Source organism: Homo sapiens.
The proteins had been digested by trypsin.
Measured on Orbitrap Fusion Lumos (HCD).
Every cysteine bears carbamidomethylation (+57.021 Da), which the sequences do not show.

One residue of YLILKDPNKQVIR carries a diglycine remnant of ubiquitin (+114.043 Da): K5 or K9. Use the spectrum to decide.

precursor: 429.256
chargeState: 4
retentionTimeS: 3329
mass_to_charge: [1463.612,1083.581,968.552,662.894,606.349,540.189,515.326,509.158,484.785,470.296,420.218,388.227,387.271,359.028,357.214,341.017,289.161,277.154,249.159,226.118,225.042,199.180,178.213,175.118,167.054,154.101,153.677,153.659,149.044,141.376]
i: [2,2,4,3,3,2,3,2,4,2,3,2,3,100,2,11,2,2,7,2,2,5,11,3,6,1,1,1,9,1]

The modified residue is K9: YLILKDPNK[GG]QVIR. Take y(7)^2 at 484.785, y(7) at 968.552 and y(8) at 1083.581: this evidence fits K9 and not K5.

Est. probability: 99%
Peaks accounted for:
y(1)	175.118
y(3)	387.271
y(4)	515.326
y(7)	968.552
y(7)^2	484.785
y(8)	1083.581
y(9)^2	606.349
y(10)^2	662.894
b(2)	277.154
a(2)	249.159